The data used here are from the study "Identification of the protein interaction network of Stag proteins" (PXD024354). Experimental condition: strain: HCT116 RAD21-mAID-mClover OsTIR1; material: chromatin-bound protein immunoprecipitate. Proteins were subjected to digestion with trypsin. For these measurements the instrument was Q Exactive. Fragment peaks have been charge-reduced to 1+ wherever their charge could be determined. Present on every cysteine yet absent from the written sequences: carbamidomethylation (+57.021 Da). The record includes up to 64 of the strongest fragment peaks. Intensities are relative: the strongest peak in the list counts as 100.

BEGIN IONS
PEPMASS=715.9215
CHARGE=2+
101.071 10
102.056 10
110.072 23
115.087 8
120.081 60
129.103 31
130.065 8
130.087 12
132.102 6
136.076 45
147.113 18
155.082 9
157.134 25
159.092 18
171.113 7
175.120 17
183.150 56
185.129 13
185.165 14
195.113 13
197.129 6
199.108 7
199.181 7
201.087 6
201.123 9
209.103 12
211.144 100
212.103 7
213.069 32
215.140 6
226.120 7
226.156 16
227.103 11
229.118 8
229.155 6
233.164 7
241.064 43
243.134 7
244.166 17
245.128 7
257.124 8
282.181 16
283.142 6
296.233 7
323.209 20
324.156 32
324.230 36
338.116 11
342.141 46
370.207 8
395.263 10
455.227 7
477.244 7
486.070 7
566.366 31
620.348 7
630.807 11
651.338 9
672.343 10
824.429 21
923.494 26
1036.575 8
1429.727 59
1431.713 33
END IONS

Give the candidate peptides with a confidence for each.
  ALPLIVGAQLIHAD (near certain)

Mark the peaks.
{"imm Q": 101.071, "imm H": 110.072, "a2": 157.134, "b2": 185.129, "b3": 282.181, "y3": 342.141, "b4": 395.263, "y4": 455.227, "y8": 824.429, "y9": 923.494, "y10": 1036.575}

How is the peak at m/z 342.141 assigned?
Peak m/z 342.141 -> y3: the last 3 residues (HAD), charge 1+.